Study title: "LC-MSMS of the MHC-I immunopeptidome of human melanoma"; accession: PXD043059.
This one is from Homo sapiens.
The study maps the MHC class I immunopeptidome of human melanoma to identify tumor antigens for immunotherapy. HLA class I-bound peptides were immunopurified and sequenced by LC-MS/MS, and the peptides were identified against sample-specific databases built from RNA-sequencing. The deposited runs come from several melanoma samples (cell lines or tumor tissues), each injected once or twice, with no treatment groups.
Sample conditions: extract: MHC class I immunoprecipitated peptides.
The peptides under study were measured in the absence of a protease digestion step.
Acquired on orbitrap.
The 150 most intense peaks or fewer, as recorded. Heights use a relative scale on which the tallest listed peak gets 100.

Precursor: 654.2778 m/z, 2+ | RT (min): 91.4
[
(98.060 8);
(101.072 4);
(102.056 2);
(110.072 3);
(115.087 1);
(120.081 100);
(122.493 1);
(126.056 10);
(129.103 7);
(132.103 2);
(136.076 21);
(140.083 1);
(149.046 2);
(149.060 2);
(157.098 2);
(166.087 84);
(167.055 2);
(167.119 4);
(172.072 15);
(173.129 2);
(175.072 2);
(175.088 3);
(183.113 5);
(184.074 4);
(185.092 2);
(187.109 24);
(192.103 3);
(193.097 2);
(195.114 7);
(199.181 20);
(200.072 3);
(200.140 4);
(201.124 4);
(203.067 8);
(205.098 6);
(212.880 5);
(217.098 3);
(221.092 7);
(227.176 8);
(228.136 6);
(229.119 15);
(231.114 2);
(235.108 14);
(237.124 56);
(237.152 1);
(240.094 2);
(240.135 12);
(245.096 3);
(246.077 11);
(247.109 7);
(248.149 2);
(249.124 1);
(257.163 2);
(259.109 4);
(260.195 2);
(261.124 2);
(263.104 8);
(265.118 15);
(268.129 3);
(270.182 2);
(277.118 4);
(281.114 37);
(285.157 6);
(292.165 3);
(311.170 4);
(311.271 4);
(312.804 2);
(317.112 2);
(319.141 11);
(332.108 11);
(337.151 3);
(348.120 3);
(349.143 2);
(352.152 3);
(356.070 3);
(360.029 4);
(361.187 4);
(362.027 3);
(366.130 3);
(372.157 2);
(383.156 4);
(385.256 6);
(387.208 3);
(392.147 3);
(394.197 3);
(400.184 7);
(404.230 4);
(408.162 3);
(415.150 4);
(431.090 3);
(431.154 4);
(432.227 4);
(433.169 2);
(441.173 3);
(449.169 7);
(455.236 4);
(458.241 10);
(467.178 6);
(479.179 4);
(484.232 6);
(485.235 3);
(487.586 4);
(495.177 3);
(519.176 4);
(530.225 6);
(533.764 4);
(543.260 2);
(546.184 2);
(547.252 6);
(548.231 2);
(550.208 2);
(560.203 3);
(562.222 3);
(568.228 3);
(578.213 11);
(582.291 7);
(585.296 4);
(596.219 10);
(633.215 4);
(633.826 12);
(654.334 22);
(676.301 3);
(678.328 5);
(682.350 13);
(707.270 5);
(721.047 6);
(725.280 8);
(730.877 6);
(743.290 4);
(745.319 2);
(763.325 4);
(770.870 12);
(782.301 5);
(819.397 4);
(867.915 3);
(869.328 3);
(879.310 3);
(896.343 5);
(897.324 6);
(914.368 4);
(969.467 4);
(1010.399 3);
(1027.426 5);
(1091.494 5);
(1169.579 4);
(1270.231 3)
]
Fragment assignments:
120.08,Imm-F
166.09,y(1)
237.12,a(2)
281.11,y(2)
136.08,Imm-Y
265.12,b(2)
172.07,int. GN
229.12,int. LD
319.14,int. FGN
332.11,int. SDE
578.21,b(5)-H2O
596.22,b(5)
203.07,int. SD
263.10,y(2)-H2O
725.28,b(6)-H2O
247.11,b(2)-H2O
449.17,b(4)-H2O
400.18,int. GNLD
547.25,y(5)-H2O
467.18,b(4)
897.32,b(8)-NH3
205.10,int. FG
228.14,int. NL
285.16,int. GNL
896.34,b(8)-H2O
1027.43,b(9)
782.30,b(7)-H2O
479.18,int. SDEF
200.14,int. NL-CO
201.12,int. LD-CO
277.12,int. EF
432.23,int. FGNL
743.29,b(6)
259.11,int. EF-H2O
394.20,y(3)
348.12,int. YSD-H2O
366.13,int. YSD
392.15,int. DEF
568.23,a(5)
352.15,b(3)
1010.40,b(9)-NH3
548.23,y(5)-NH3
175.07,int. SD-CO
102.06,Imm-E
249.12,int. EF-CO
Peptide call: TYSDEFGNLDF
Estimated confidence: 99%
Alternatives: none
Elemental formula: C59H78N12O22; Source protein: DNA helicase MCM8 (MCM8, Q9UJA3); Position in protein: 751-761